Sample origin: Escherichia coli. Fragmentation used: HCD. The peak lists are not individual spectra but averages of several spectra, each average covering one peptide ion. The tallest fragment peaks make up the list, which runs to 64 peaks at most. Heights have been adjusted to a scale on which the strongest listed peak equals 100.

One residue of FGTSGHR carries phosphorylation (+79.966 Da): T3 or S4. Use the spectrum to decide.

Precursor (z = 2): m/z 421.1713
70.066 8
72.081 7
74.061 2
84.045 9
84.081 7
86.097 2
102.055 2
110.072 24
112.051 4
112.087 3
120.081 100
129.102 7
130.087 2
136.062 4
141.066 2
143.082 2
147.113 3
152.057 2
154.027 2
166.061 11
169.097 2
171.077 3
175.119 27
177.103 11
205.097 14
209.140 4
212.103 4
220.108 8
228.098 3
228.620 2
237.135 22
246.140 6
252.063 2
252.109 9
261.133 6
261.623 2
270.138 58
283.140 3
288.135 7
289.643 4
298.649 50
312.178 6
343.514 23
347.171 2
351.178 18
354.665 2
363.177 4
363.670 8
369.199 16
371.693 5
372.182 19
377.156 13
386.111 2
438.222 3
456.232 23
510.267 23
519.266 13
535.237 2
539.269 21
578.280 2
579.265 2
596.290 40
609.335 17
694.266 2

Agreement with y4²⁺ at 228.620, b3 at 386.111 and y4 at 456.232 is found for T3 but not for S4. The answer is T3, corresponding to FGT[+79.9663]SGHR.

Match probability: 99%
Interpreted peaks: 110.072 is imm(H), 112.087 is imm(R-NH3), 120.081 is imm(F), 175.119 is y1, 177.103 is a2, 205.097 is b2, 220.108 is y4-NH3²⁺, 228.620 is y4²⁺, 270.138 is y5-H3PO4²⁺, 288.135 is b3-H3PO4, 298.649 is y6-H3PO4²⁺, 312.178 is y2, 369.199 is y3, 372.182 is prec-H3PO4²⁺, 386.111 is b3, 438.222 is y4-H2O, 456.232 is y4, 539.269 is y5-H3PO4, 596.290 is y6-H3PO4, 694.266 is y6